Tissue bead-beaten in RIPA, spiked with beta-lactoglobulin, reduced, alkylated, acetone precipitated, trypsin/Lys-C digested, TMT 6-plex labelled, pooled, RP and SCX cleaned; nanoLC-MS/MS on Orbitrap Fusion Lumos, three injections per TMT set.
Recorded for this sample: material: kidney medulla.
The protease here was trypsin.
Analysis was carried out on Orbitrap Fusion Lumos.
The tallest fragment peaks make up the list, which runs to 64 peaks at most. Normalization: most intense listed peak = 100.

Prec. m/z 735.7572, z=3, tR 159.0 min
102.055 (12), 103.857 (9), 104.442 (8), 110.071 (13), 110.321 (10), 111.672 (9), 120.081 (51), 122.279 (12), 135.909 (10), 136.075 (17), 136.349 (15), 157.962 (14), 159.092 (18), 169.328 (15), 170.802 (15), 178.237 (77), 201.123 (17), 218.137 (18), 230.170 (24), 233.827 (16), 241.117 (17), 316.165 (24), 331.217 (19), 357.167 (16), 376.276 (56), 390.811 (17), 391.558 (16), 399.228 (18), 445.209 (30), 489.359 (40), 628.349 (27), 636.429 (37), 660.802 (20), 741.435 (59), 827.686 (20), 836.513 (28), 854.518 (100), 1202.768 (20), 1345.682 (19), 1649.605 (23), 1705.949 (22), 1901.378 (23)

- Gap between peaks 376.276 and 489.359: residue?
  A difference of 113.083 is observed; it matches leucine or isoleucine (L/I), residue mass 113.084.

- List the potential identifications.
  [TMT6plex]-TPEALLPFAEAEAFLK[TMT6plex] (prob. 0.99)

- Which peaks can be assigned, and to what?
  m/z 102.055: E immonium
m/z 120.081: F immonium
m/z 230.170: tag ion
m/z 316.165: int(PFA)
m/z 331.217: b1
m/z 376.276: y1
m/z 445.209: int(PFAE)
m/z 489.359: y2
m/z 628.349: b4
m/z 636.429: y3
m/z 741.435: b5
m/z 836.513: y5
m/z 854.518: b6

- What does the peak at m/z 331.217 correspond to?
  Ion b1 is the peak at m/z 331.217: the first residue (T), charge 1+.

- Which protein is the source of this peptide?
  MAP7 domain containing 1 (MAP7D1, A0ABI7YBN2), residues 815 to 830.